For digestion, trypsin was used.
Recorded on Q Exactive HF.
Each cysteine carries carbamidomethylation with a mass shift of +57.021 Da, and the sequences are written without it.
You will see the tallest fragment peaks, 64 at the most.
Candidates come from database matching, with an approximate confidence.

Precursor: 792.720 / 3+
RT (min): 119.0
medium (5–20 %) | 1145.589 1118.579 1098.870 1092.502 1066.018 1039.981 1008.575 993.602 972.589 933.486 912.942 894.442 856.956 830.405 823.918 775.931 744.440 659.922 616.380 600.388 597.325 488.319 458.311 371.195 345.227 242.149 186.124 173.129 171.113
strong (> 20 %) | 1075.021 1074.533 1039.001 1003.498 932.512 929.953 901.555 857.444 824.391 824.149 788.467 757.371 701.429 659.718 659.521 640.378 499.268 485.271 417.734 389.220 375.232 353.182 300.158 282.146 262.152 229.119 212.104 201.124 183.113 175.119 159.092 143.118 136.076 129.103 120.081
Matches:
  EVAAFAQFGSDLDASTQQLLSR with a sodium ion in place of a proton (+21.982 Da) (unlocalised) (confidence 90%)
Measured neutral mass: 2375.138 Da
Peak identities: Imm-F at 120.08 | y1 at 175.12 | a2 at 201.12 | b2 at 229.12 | int. VAA at 242.15 | y2 at 262.15 | b3-H2O at 282.15 | b3 at 300.16 | b4-H2O at 353.18 | b4 at 371.20 | y3 at 375.23 | int. VAAF at 389.22 | y4 at 488.32 | y5 at 616.38 | y6 at 744.44 | y15^2+ at 830.41 | y16^2+ at 894.44 | y17^2+ at 929.95 | y8 at 932.51 | y18^2+ at 1003.50 | y19^2+ at 1039.00 | y20-NH3^2+ at 1066.02 | y20^2+ at 1074.53 | y10 at 1118.58